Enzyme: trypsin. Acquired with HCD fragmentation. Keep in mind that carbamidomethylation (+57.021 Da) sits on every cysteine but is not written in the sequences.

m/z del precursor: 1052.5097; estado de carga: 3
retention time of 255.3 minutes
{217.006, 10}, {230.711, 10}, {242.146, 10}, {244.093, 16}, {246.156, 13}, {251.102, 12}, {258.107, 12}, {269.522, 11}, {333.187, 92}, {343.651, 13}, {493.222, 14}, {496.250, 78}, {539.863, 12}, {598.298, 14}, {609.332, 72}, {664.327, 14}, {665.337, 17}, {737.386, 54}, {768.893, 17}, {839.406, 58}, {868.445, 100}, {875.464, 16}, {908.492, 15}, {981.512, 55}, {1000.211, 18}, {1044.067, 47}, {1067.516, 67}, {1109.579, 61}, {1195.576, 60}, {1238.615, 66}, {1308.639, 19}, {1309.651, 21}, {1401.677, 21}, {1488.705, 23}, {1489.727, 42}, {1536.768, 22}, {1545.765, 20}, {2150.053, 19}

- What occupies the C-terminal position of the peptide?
  Arginine (R)

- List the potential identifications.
  FTYRGVDLDQLLDMSYEQLMQLYSAR [99%]

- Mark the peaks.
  {"246.156": "y2", "333.187": "y3", "496.250": "y4", "609.332": "y5", "737.386": "y6", "868.445": "y7", "981.512": "y8", "1109.579": "y9", "1238.615": "y10", "1401.677": "y11", "1488.705": "y12", "839.406": "b7", "1067.516": "b9", "1195.576": "b10", "598.298": "b10^2", "1308.639": "b11", "1536.768": "b13", "768.893": "b13^2", "244.093": "internal DQ", "251.102": "internal SY", "258.107": "internal EQ", "1309.651": "b11+i"}